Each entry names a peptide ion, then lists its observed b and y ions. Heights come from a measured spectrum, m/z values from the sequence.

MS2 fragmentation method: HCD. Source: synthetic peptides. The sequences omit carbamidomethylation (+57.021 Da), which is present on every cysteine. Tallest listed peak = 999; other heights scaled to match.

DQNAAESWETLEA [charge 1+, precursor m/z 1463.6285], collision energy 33
219.10 [70] <y2>
244.09 [480] <b2>
332.18 [40] <y3>
358.14 [559] <b3>
429.17 [999] <b4>
433.23 [40] <y4>
500.21 [589] <b5>
629.25 [509] <b6>
716.28 [320] <b7>
748.35 [40] <y6>
902.36 [130] <b8>
1031.41 [60] <b9>
1132.45 [50] <b10>

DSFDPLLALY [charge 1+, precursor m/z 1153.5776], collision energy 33
182.08 [20] <y1>
203.07 [180] <b2>
295.17 [120] <y2>
350.13 [290] <b3>
366.20 [20] <y3>
465.16 [609] <b4>
479.29 [20] <y4>
562.21 [460] <b5>
675.30 [729] <b6>
689.42 [190] <y6>
788.38 [729] <b7>
859.42 [999] <b8>
972.50 [180] <b9>

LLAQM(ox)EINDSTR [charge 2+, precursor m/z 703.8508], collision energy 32
175.12 [120] <y1>
227.18 [999] <b2>
276.17 [80] <y2>
298.21 [180] <b3>
363.20 [460] <y3>
426.27 [80] <b4>
478.23 [240] <y4>
491.22 [150] <y8++>
555.25 [180] <y9++>
590.77 [130] <y10++>
592.27 [939] <y5>
647.31 [70] <y11++>
702.35 [50] <b6>
705.35 [659] <y6>
815.43 [20] <b7>
834.40 [879] <y7>
981.43 [849] <y8>
1109.49 [240] <y9>
1180.53 [539] <y10>
1293.61 [30] <y11>

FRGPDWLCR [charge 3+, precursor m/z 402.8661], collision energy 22
168.08 [20] <y2++>
175.12 [50] <y1>
224.62 [140] <y3++>
287.14 [190] <b5++>
304.18 [40] <b2>
317.66 [100] <y4++>
335.15 [999] <y2>
361.20 [60] <b3>
380.18 [190] <b6++>
436.72 [50] <b7++>
448.23 [849] <y3>
452.21 [20] <y7++>
530.26 [60] <y8++>
573.28 [529] <b5>
634.31 [220] <y4>
749.34 [50] <y5>
759.36 [370] <b6>

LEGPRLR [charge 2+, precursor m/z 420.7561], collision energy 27
175.12 [140] <y1>
243.13 [130] <b2>
271.18 [20] <y4++>
288.20 [20] <y2>
299.69 [999] <y5++>
300.16 [20] <b3>
364.21 [60] <y6++>
553.31 [40] <b5>
598.38 [60] <y5>
666.39 [60] <b6>
727.42 [30] <y6>